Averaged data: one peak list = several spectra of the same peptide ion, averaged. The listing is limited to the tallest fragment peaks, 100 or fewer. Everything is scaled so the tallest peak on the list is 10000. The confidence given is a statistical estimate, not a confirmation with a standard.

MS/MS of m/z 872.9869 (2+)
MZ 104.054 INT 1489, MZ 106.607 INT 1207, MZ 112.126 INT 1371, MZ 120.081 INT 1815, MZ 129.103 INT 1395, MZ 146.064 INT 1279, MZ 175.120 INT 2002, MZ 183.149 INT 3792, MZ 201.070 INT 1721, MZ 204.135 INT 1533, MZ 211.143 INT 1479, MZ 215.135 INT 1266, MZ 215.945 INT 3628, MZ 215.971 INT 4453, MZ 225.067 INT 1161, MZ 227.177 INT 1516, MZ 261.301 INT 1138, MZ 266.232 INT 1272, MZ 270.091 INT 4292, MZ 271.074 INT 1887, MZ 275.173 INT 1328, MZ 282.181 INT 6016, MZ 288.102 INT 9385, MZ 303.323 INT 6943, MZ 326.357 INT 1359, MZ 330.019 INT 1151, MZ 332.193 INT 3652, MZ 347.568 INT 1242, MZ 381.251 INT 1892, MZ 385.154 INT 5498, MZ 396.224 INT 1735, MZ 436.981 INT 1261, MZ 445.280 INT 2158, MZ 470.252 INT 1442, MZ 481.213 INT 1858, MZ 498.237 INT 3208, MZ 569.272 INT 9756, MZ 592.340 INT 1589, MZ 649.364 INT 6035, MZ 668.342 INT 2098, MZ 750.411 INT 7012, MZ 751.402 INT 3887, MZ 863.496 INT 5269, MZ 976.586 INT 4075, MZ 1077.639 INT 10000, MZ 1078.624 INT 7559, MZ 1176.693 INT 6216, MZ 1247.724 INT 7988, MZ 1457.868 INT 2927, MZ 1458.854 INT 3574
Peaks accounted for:
104.054 → imm M
120.081 → imm F
129.103 → y1-H2O
146.064 → a1
183.149 → internal PI-CO
204.135 → y2
211.143 → internal PI
215.135 → internal TL
227.177 → internal LL
270.091 → b2-H2O
271.074 → b2-NH3
275.173 → y3
282.181 → internal PIA
288.102 → b2
332.193 → y4
381.251 → internal PIAV
385.154 → b3
396.224 → internal NPIA
445.280 → y5
481.213 → b4-NH3
498.237 → b4
569.272 → b5
592.340 → y6
649.364 → y7
668.342 → b6
750.411 → y8
751.402 → y8 iso1
863.496 → y9
976.586 → y10
1077.639 → y11
1176.693 → y12
1247.724 → y13
1457.868 → y15
1458.854 → y15 iso1
Leading candidate: [Acetyl]-MNPIAVTLLTGFLGAGK
Chance of being right: 0.99
Calculated monoisotopic mass: 1743.9593 Da
Backbone bonds with an ion: 14 of 16
Protein's organism: Escherichia coli
Order taken from the database: M1-N2, G16-K17

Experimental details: The sample was taken from Escherichia coli. Peptide fragmentation: HCD.